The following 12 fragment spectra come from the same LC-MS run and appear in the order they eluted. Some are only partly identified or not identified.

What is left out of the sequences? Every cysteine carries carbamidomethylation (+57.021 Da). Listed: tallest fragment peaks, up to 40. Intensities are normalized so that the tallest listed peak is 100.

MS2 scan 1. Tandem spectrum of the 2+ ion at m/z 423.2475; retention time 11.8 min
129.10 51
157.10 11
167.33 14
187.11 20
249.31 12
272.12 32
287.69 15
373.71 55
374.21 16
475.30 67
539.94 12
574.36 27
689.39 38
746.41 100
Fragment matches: 129.10 [a2] | 157.10 [b2] | 272.12 [b3] | 287.69 [y5^2+] | 373.71 [y7^2+] | 475.30 [y4] | 574.36 [y5] | 689.39 [y6] | 746.41 [y7]
Putative peptide: VGDVTAKR
Estimated confidence: 75%
Other contenders: anything else (25%)

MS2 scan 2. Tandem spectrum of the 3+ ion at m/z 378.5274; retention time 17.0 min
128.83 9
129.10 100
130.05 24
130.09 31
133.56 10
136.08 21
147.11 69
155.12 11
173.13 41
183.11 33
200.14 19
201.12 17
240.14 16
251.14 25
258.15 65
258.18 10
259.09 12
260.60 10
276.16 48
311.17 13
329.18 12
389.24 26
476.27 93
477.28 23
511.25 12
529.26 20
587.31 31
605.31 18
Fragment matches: 129.10 [y1-H2O] | 130.09 [y1-NH3] | 147.11 [y1] | 173.13 [int(SL-CO)] | 183.11 [b2-NH3] | 200.14 [b2] | 201.12 [int(SL)] | 258.15 [y2-H2O] | 259.09 [int(EE)] | 276.16 [y2] | 311.17 [b3-H2O] | 329.18 [b3] | 389.24 [y3] | 476.27 [y4] | 511.25 [b5-H2O] | 529.26 [b5] | 587.31 [y5-H2O] | 605.31 [y5]
Putative peptide: AKEEAESLEK
Estimated confidence: 98%

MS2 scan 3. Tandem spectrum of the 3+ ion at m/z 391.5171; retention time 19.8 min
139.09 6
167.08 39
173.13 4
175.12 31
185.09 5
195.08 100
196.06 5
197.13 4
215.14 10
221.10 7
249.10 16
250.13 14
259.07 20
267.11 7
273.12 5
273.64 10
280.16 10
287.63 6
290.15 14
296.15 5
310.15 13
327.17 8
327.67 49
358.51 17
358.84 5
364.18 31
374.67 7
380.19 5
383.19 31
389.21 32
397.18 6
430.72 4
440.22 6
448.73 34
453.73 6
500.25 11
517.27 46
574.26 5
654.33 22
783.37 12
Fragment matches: 175.12 [y1] | 249.10 [int(EH-H2O)] | 250.13 [y4-H2O^2+] | 259.07 [b2-H2O] | 267.11 [int(EH)] | 273.12 [y2-NH3] | 290.15 [y2] | 327.67 [y5^2+] | 380.19 [int(IEH)] | 383.19 [y6-H2O^2+] | 389.21 [y3] | 440.22 [y7-NH3^2+] | 448.73 [y7^2+] | 500.25 [y4-NH3] | 517.27 [y4] | 654.33 [y5] | 783.37 [y6]
Putative peptide: EM[Oxidation]IEHQVDR
Estimated confidence: 99%

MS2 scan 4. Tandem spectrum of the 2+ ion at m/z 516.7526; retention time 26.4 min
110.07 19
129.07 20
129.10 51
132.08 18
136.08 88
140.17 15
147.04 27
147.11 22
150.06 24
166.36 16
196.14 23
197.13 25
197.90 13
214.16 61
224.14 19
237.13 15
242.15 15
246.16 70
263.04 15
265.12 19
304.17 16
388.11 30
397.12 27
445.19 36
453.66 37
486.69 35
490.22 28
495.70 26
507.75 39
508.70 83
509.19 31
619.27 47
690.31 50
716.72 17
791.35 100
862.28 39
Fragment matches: 214.16 [a2] | 224.14 [b2-H2O] | 242.15 [b2] | 246.16 [y2] | 490.22 [y4] | 507.75 [p-H2O^2+] | 619.27 [y5] | 690.31 [y6] | 791.35 [y7]
Putative peptide: QLTAEEDAR
Estimated confidence: 90%

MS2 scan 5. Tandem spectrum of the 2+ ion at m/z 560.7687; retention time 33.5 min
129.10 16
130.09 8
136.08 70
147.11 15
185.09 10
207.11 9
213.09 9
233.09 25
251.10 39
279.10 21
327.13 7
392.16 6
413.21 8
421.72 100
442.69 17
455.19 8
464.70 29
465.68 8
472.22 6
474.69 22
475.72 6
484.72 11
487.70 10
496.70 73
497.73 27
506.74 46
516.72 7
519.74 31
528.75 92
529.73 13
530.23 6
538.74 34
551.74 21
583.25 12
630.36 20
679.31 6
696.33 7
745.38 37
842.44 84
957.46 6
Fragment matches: 129.10 [y1-H2O] | 130.09 [y1-NH3] | 136.08 [imm. Y] | 147.11 [y1] | 185.09 [int(DP-CO)] | 213.09 [int(DP)] | 251.10 [a2] | 279.10 [b2] | 327.13 [int(PDN)] | 413.21 [y7-NH3^2+] | 421.72 [y7^2+] | 455.19 [int(PDNQ)] | 583.25 [int(PDNQQ)] | 630.36 [y5] | 696.33 [int(PDNQQL)] | 745.38 [y6] | 842.44 [y7] | 957.46 [y8]
Putative peptide: YDPDNQQLK
Estimated confidence: 90%

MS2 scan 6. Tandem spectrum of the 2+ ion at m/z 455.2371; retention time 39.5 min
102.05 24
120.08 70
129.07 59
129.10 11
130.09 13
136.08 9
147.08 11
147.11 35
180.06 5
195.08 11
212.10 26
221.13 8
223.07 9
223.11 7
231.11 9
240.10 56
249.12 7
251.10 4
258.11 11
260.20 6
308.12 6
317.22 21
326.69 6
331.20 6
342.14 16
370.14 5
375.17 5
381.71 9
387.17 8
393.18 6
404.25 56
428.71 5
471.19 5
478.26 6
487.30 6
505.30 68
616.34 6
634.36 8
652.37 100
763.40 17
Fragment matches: 102.05 [a1] | 120.08 [imm. F] | 129.10 [y1-H2O] | 130.09 [y1-NH3] | 147.11 [y1] | 221.13 [int(FT-CO)] | 231.11 [int(FT-H2O)] | 240.10 [b2-H2O] | 249.12 [int(FT)] | 258.11 [b2] | 260.20 [y2] | 317.22 [y3] | 326.69 [y6^2+] | 381.71 [y7-H2O^2+] | 387.17 [b3-H2O] | 393.18 [int(FTSG)] | 404.25 [y4] | 505.30 [y5] | 634.36 [y6-H2O] | 652.37 [y6] | 763.40 [y7-NH3]
Putative peptide: EQFTSGIK
Estimated confidence: 99%

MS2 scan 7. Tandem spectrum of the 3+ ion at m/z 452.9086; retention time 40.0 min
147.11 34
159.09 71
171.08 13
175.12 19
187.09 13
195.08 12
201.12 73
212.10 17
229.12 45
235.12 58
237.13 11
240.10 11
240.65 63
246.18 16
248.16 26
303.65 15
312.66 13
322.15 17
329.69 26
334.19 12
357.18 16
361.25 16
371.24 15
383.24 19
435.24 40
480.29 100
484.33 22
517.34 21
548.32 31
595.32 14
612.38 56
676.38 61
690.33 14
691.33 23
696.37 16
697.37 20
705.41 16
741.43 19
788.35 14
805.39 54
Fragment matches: 147.11 [y1] | 248.16 [y2] | 361.25 [y3] | 517.34 [y5] | 705.41 [y7]
Putative peptide: DGQHTISTGVITK
Estimated confidence: 75%
Other contenders: anything else (25%)

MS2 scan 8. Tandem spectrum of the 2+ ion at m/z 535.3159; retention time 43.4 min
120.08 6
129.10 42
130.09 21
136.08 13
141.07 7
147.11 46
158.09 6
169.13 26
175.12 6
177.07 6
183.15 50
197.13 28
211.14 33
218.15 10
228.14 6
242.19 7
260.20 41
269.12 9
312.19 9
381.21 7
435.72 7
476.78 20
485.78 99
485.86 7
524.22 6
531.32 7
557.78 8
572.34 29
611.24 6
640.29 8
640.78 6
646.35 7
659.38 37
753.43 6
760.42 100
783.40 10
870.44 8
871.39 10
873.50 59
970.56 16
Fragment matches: 129.10 [y1-H2O] | 130.09 [y1-NH3] | 147.11 [y1] | 169.13 [a2] | 183.15 [int(PL-CO)] | 197.13 [b2] | 211.14 [int(PL)] | 218.15 [y2] | 228.14 [int(GVA)] | 312.19 [int(PLT)] | 476.78 [y10-H2O^2+] | 485.78 [y10^2+] | 572.34 [y6] | 659.38 [y7] | 760.42 [y8] | 873.50 [y9] | 970.56 [y10]
Putative peptide: VPLTSPTGVAK
Estimated confidence: 98%

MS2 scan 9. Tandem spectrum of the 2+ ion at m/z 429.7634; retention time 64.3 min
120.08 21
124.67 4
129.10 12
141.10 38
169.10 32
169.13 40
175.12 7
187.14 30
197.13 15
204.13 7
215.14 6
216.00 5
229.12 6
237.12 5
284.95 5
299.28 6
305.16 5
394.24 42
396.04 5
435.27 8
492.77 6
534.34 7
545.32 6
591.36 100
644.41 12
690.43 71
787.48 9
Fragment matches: 120.08 [imm. F] | 141.10 [a2] | 169.10 [b2] | 169.13 [int(PV-CO)] | 175.12 [y1] | 197.13 [int(PV)] | 305.16 [y2-NH3] | 394.24 [y7^2+] | 435.27 [y3] | 534.34 [y4] | 591.36 [y5] | 690.43 [y6] | 787.48 [y7]
Putative peptide: APVGVIFR
Estimated confidence: 98%

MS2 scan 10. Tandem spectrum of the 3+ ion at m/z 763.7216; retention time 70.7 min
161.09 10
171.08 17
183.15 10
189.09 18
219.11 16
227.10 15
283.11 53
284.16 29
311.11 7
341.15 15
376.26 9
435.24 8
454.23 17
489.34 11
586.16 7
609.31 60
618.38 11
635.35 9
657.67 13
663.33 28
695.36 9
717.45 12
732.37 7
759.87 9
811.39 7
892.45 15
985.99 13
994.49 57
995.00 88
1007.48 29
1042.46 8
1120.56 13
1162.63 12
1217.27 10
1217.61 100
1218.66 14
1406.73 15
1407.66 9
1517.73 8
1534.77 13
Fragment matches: 161.09 [a2] | 171.08 [b2-H2O] | 189.09 [b2] | 284.16 [b3-H2O] | 341.15 [int(PEN)] | 376.26 [y3] | 454.23 [int(LPEN)] | 489.34 [y4] | 618.38 [y5] | 663.33 [y17^3+] | 717.45 [y6] | 985.99 [y17-NH3^2+] | 994.49 [y17^2+] | 995.00 [y17^2+ 13C] | 1162.63 [y10] | 1406.73 [y12] | 1517.73 [y13-NH3] | 1534.77 [y13]
Putative peptide: STLPENIQDETDQTVEITKK
Estimated confidence: 90%

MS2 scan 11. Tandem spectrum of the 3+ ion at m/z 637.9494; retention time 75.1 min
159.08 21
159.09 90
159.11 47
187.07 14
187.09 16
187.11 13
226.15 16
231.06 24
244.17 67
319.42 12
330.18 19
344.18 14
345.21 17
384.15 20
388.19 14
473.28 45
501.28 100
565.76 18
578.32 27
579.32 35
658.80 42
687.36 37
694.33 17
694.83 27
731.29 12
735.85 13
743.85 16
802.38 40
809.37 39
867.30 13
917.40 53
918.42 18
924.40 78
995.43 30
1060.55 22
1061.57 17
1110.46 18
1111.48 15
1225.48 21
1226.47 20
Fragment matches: nothing assigned
Putative peptide: no reliable match

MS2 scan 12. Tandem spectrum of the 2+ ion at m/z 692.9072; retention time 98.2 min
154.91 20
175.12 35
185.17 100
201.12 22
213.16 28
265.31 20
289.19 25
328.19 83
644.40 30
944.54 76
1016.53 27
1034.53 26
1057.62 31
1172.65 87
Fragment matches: 185.17 [a2] | 201.12 [y2-NH3] | 213.16 [b2] | 289.19 [y3] | 328.19 [b3] | 644.40 [y6] | 944.54 [y9] | 1057.62 [y10] | 1172.65 [y11]
Putative peptide: VLDISNVELLAAK
Estimated confidence: 90%

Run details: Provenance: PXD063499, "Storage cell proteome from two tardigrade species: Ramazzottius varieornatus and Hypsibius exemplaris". Species listed for the study: Ramazzottius varieornatus and Hypsibius exemplaris. Digestion protease: trypsin. The fragmentation method was HCD, and the measurements were made on Orbitrap Exploris 480.